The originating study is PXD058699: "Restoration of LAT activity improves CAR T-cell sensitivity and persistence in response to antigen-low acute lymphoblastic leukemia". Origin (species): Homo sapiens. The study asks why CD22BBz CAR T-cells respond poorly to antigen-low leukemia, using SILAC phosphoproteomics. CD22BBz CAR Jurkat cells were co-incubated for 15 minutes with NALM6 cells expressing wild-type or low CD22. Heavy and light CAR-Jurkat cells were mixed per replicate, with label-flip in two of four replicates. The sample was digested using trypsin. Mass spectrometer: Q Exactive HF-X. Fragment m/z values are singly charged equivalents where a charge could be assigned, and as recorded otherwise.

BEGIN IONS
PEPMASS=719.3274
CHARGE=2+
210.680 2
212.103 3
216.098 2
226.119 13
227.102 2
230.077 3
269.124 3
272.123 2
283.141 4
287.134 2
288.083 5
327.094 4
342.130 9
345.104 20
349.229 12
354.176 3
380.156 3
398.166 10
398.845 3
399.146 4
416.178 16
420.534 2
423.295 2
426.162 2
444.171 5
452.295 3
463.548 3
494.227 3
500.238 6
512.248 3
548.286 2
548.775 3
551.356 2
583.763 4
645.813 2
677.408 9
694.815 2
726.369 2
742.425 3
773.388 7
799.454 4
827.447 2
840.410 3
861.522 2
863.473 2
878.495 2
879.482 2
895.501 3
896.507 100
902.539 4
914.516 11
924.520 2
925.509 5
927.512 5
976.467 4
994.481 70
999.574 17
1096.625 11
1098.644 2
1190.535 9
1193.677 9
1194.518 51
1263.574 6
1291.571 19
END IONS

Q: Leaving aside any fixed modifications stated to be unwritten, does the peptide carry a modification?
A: Yes, the peptide bears phosphorylation on S12 and a heavy SILAC label on R15.

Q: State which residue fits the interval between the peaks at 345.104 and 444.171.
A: The spacing of 99.067 matches valine (V), whose residue mass is 99.068.

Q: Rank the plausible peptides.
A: DGDGVPGGGPLS[+79.9663]PAR[+6.0201]
Certainty: 99%
Also possible: none found

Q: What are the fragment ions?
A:
349.229 → y3
726.369 → y6
840.410 → y8
994.481 → y10
288.083 → b3
345.104 → b4
444.171 → b5
742.425 → y8-98
799.454 → y9-98
896.507 → y10-98
976.467 → y10-18
327.094 → b4-18
426.162 → b5-18
416.178 → a5
212.103 → internal PGG
230.077 → internal GDG
269.124 → internal PGGG
272.123 → internal DGV